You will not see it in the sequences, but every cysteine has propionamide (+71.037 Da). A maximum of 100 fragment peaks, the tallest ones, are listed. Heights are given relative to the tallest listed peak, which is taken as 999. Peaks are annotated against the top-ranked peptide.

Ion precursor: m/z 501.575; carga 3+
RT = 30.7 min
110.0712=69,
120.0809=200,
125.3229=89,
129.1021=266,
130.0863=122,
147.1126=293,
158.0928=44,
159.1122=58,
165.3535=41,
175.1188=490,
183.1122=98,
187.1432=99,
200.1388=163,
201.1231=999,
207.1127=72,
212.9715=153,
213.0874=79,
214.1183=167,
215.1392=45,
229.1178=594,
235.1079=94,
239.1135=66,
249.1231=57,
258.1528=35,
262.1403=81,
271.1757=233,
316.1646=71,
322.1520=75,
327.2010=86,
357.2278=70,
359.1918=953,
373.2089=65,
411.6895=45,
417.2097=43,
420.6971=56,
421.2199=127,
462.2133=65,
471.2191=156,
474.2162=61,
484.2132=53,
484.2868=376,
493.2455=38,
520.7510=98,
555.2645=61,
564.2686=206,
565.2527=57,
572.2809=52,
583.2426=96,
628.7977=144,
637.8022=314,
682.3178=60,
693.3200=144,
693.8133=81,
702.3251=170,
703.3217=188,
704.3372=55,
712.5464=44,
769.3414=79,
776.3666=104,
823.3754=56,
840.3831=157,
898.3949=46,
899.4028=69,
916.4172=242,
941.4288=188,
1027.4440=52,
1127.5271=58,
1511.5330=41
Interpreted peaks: 147.1126 is y1+ +K, 262.1403 is y2+ +D, 359.1918 is y3+ +P, 474.2162 is y4+ +D, 703.3217 is y6+ +TQ, 840.3831 is y7+ +H, 420.6971 is y7++, 941.4288 is y8+ +T, 471.2191 is y8++, 520.7510 is y9++ +V, 1127.5271 is y10+ +S, 564.2686 is y10++, 637.8022 is y11++ +F, 702.3251 is y12++ +E, 229.1178 is b2+ +VE, 129.1021 is y1-H2O+, 130.0863 is y1-NH3+, 411.6895 is y7-H2O++, 462.2133 is y8-H2O++, 555.2645 is y10-H2O++, 628.7977 is y11-H2O++, 693.3200 is y12-H2O++, 693.8133 is y12-NH3++, 201.1231 is a2+, 207.1127 is int. FS-CO, 213.0874 is int. DP, 235.1079 is int. FS, 239.1135 is int. TH, 110.0712 is H immonium, 120.0809 is F immonium
Shortlist: {"VEFSVTHTQDPDK": "very high"}
PTMs: none | Formula: C65H99N17O24 | Explained intensity: 61% | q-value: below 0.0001 | Protein match: NIF3-like protein 1 (NIF3L1, Q05B89) | Location: 169-181 | Organism: Bos taurus | Measured neutral mass: 1501.703 Da | Order taken from the database: T8-Q9

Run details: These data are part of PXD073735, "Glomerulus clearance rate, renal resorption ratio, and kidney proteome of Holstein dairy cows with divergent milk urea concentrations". Biological source: Bos taurus. Sample details: strain: German Holstein; material: kidney cortex and medulla; medium: total mixed ration, 15% crude protein. Digestion: trypsin. The instrument was Q Exactive HF.